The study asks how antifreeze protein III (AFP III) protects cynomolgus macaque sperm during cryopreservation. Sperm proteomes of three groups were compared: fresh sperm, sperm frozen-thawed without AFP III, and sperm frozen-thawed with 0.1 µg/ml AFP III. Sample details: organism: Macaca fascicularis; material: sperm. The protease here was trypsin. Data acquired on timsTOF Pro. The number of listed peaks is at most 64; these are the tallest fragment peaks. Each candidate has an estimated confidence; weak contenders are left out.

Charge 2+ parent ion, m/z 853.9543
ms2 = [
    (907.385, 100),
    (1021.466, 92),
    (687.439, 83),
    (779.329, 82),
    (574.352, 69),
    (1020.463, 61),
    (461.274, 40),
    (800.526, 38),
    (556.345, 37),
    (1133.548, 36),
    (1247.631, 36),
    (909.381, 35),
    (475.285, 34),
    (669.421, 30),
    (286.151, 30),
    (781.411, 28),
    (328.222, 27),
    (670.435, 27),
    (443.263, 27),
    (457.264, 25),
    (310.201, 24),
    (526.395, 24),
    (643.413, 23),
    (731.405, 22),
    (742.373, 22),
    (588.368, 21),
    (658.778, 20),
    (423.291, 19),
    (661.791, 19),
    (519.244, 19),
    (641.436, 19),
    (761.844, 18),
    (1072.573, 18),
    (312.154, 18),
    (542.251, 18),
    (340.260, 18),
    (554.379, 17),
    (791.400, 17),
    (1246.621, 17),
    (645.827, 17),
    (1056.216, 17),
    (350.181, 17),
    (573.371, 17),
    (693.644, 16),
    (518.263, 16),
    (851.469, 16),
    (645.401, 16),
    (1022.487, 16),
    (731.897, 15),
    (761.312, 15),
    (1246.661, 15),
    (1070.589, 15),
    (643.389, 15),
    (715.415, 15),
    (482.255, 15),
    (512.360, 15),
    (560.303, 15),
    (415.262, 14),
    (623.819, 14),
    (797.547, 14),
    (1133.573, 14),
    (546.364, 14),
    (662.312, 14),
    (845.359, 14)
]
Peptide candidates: {"FVTLLLLQDTEMQR": "90%"}
Mods: none | Precursor mass error: -7.8 ppm | Matched intensity: 42% | Residues the ladder does not order: F1-L4, D9-R14
Annotation: 286.151 y2-NH3; 328.222 int(TLL); 340.260 int(LLL); 443.263 b4-H2O; 461.274 b4; 546.364 a5; 556.345 b5-H2O; 574.352 b5; 623.819 y10²⁺; 669.421 b6-H2O; 687.439 b6; 761.312 y6-H2O; 779.329 y6; 800.526 b7; 907.385 y7; 1020.463 y8; 1133.573 y9; 1246.661 y10